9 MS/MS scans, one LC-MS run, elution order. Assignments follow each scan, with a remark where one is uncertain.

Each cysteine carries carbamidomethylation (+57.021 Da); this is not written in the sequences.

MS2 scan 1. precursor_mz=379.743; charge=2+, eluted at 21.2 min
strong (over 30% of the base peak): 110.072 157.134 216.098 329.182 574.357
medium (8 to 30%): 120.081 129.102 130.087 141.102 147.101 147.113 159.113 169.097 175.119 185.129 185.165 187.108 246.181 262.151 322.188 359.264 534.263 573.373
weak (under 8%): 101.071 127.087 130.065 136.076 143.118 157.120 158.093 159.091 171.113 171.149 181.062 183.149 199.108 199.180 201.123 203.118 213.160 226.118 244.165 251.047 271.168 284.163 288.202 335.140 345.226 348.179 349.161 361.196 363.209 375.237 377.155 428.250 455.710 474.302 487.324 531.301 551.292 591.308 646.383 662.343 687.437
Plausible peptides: {"ALSQLVK": "95%"}
Measured neutral mass: 757.471 Da
Interpreted peaks: immonium Q (101.071), y1-H2O (129.102), y1-NH3 (130.087), y1 (147.113), a2 (157.134), b2 (185.129), y4++ (244.165), y2 (246.181), internal LSQ (329.182), y3 (359.264), internal SQLV (428.250), y4 (487.324), y5 (574.357), y6 (687.437)

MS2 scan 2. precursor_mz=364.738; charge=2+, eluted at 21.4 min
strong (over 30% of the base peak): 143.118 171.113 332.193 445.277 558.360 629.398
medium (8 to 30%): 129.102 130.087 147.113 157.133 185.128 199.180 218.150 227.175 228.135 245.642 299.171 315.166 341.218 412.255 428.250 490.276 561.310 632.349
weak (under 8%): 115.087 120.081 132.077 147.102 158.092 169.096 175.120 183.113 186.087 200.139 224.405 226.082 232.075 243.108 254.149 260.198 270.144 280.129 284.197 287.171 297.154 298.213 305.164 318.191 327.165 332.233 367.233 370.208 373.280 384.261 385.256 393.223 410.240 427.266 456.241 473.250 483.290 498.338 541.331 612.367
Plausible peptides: {"VALLNAK": "95%"}
Measured neutral mass: 727.461 Da
Interpreted peaks: y1-H2O (129.102), y1-NH3 (130.087), a2 (143.118), y1 (147.113), internal AL-CO (157.133), internal NA-CO (158.092), b2 (171.113), internal AL (185.128), internal NA (186.087), internal LL-CO (199.180), y2-H2O (200.139), y2 (218.150), internal LL (227.175), internal LN (228.135), b3 (284.197), internal ALL (298.213), internal LNA (299.171), y3-NH3 (315.166), y3 (332.193), internal LLN (341.218), internal ALLN (412.255), y4-H2O (427.266), y4-NH3 (428.250), y4 (445.277), y5-NH3 (541.331), y5 (558.360), y6-NH3 (612.367), y6 (629.398)

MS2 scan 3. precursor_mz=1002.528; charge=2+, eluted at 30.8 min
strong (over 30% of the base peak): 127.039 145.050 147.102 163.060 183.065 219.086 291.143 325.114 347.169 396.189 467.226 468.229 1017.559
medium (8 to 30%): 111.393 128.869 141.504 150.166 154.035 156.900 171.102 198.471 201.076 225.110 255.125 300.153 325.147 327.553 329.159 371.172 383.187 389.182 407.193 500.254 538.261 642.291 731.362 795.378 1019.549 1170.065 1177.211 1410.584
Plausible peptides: not identified
Measured neutral mass: 2003.041 Da

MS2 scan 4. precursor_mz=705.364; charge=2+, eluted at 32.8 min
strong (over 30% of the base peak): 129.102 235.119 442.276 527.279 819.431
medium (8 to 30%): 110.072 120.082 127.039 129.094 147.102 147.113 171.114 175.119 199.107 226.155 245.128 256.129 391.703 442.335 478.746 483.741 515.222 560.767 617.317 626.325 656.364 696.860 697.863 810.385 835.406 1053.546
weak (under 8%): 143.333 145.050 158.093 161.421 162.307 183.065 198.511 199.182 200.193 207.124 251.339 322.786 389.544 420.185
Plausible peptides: {"ASPTPHYVDPVAR": "98%"}
Measured neutral mass: 1408.713 Da
Interpreted peaks: immonium H (110.072), y1-NH3 (158.093), internal VA (171.114), y1 (175.119), internal PT (199.107), internal PH-CO (207.124), internal PH (235.119), b3 (256.129), y4 (442.276), y8++ (478.746), internal HYVD (515.222), y9++ (527.279), y11-H2O++ (617.317), y11++ (626.325), y6 (656.364), y7 (819.431), b8-H2O (835.406), y9 (1053.546)

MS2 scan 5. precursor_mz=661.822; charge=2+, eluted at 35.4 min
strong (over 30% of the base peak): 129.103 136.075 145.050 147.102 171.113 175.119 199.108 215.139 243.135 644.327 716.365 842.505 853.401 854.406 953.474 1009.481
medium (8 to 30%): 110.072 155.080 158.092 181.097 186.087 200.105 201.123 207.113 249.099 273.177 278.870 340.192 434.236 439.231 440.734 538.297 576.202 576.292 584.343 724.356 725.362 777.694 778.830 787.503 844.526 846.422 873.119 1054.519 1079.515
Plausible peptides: unknown
Measured neutral mass: 1321.629 Da

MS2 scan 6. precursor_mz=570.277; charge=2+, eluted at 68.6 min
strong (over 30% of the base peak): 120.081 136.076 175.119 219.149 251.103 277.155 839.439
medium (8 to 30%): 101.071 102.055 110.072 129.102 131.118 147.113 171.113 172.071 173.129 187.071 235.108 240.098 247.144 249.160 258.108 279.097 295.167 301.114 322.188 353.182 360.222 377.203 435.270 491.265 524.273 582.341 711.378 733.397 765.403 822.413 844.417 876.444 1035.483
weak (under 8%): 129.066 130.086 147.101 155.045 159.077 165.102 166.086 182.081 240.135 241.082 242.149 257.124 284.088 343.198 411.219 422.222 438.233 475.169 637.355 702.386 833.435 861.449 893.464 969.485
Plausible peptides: {"NGEQEFIFR": "98%"}
Measured neutral mass: 1138.539 Da
Interpreted peaks: immonium Q (101.071), immonium E (102.055), immonium F (120.081), b2-NH3 (155.045), b2 (172.071), y1 (175.119), b3-NH3 (284.088), b3 (301.114), y2 (322.188), y6-H2O++ (411.219), y3 (435.270), y4 (582.341), y5 (711.378), y6-NH3 (822.413), y6 (839.439)

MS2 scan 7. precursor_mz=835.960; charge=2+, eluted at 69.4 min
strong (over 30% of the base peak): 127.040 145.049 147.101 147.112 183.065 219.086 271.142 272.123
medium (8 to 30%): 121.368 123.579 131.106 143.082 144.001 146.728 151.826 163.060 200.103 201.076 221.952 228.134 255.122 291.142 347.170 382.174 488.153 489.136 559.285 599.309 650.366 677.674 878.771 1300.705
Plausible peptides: no confident match
Measured neutral mass: 1669.905 Da

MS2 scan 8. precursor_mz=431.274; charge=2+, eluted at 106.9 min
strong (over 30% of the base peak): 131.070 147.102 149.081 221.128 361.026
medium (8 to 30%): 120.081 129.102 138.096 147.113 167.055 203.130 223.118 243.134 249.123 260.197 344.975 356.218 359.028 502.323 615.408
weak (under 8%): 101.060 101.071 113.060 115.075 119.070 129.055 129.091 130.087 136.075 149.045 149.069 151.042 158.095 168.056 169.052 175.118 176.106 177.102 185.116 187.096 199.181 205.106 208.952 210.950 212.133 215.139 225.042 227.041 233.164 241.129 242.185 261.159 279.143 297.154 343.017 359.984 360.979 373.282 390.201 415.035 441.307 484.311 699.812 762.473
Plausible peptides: no peptide assigned
Measured neutral mass: 860.533 Da

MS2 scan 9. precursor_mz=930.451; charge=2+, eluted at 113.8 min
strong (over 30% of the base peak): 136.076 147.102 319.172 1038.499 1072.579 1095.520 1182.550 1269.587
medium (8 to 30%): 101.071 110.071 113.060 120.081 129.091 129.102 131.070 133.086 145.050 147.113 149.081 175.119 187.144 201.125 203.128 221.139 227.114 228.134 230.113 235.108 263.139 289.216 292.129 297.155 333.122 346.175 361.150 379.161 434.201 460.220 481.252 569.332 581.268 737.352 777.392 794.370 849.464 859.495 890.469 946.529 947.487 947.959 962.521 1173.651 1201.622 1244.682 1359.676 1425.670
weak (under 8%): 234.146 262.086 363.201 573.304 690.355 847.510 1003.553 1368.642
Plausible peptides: no peptide assigned
Measured neutral mass: 1858.887 Da

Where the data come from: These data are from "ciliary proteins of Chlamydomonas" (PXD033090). This sample is of Chlamydomonas reinhardtii origin. The study asks how different transition zone proteins control the protein composition of cilia in Chlamydomonas reinhardtii. Cilia were isolated from wild type and three transition zone mutants (tctn1, cep290, nphp4) and profiled by label-free proteomics. Sample details: strain: 21gr (CC-1690, mt+); genotype: wild type; material: cilia. Proteins were digested with trypsin. Spectra were recorded on Q Exactive HF using HCD fragmentation.